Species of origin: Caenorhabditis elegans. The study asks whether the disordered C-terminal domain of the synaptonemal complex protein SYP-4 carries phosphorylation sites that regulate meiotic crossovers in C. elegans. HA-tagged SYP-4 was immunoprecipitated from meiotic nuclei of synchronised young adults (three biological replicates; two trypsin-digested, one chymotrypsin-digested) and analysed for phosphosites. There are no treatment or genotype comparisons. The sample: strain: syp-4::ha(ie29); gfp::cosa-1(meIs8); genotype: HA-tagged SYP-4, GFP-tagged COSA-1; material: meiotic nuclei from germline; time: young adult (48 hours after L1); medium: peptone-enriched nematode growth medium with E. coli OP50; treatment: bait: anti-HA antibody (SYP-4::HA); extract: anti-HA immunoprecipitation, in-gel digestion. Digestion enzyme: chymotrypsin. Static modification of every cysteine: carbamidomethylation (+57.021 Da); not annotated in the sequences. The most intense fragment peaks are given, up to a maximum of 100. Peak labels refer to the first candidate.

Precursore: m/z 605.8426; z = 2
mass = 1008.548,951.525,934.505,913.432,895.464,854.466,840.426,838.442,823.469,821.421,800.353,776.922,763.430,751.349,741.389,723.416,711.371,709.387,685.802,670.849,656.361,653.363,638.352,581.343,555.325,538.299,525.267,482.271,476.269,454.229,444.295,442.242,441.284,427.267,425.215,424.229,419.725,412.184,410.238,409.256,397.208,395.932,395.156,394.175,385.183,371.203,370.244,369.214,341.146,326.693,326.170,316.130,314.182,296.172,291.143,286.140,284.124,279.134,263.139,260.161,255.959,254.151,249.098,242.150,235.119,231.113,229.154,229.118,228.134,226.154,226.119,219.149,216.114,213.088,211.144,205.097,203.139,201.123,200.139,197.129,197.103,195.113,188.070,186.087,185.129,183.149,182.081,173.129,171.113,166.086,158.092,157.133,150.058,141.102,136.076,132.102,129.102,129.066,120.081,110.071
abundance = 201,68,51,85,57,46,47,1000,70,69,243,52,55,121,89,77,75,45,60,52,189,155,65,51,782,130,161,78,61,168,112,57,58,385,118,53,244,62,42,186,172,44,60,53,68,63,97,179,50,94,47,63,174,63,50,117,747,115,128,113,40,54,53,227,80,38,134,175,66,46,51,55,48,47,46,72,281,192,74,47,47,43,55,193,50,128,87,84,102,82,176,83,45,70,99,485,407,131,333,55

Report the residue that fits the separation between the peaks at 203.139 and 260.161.
The spacing comes out at 57.022. That corresponds to glycine (G), residue mass 57.021.

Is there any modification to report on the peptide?
Negative.

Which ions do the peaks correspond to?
[(132.102, "y1"), (203.139, "y2"), (260.161, "y3"), (656.361, "y7"), (186.087, "b2"), (314.182, "b3"), (427.267, "b4"), (555.325, "b5"), (326.693, "b6²⁺"), (723.416, "b7"), (838.442, "b8"), (419.725, "b8²⁺"), (951.525, "b9"), (476.269, "b9²⁺"), (1008.548, "b10"), (185.129, "y2-H2O"), (242.150, "y3-H2O"), (638.352, "y7-H2O"), (296.172, "b3-H2O"), (409.256, "b4-H2O"), (410.238, "b4-NH3"), (538.299, "b5-NH3"), (821.421, "b8-NH3"), (934.505, "b9-NH3"), (158.092, "a2"), (129.066, "internal GA"), (171.113, "internal IG"), (200.139, "internal AK"), (201.123, "internal DI-CO"), (226.119, "internal QP"), (229.118, "internal DI"), (284.124, "internal PAD"), (286.140, "internal DIG"), (370.244, "internal KLQ"), (397.208, "internal PADI"), (412.184, "internal QPAD"), (441.284, "internal AKLQ"), (454.229, "internal PADIG"), (525.267, "internal PADIGA")]

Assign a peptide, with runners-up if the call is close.
NAKLQPADIGAL
Certainty: firm

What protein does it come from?
Probable ATP-dependent RNA helicase DDX55 homolog (ZK512.2, P34640), residues 73 to 84; it is shared, with other genes numbering 1.

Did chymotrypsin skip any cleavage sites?
Cleavage was missed after L4, for a total of 1.

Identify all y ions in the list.
y1, y2, y3 and y7.